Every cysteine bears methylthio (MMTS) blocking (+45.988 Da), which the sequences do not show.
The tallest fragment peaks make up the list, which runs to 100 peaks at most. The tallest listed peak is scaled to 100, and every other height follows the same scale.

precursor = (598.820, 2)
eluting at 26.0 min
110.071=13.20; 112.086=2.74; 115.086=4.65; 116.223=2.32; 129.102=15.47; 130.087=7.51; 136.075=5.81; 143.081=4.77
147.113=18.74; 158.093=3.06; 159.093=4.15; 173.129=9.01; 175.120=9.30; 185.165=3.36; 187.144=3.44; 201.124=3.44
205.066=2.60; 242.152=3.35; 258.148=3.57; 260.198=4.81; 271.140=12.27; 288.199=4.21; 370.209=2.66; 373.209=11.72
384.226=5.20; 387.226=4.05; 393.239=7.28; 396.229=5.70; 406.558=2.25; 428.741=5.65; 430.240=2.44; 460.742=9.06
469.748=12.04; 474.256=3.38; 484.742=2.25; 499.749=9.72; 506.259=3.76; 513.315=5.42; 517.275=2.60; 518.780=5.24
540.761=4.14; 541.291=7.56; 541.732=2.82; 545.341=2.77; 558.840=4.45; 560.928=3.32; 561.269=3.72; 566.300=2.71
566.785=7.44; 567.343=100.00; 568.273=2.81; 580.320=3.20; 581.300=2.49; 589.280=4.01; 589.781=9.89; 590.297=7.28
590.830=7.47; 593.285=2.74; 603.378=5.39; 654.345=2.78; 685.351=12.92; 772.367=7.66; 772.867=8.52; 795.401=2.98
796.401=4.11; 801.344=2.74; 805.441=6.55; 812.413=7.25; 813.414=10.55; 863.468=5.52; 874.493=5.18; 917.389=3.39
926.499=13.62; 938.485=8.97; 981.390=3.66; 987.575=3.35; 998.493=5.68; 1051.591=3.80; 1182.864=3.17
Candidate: AAQLQGSPAPEK 99%
Chemical formula: C51H85N15O18
Calculated mass: 1195.6197 Da
Intensity explained: 27%
Bond coverage: 7 of 11
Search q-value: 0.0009
Protein match: Nuclear mitotic apparatus protein 1 (Numa1, F1LW91)
Residues: 392-403
Organism: Rattus norvegicus
Order not shown by the fragments: G6-S7, P8-A9, P10-E11
Peak labels: y1 (147.11), y3 (373.21), y5 (541.29), y7 (685.35), y8 (813.41), y9 (926.50), b2 (143.08), b3 (271.14), b4 (384.23), y1-H2O (129.10), y1-NH3 (130.09), y2-H2O (258.15), y8-H2O (795.40), y10-H2O²⁺ (518.78), a2 (115.09), prec-NH3²⁺ (590.30), internal QLQ (370.21)

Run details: Sample from Rattus norvegicus. The sample: strain: BXH6 recombinant inbred; material: liver; genotype: Tuft1 nonsense mutant. Digestion was done with trypsin. These are HCD spectra acquired on Orbitrap Exploris 480.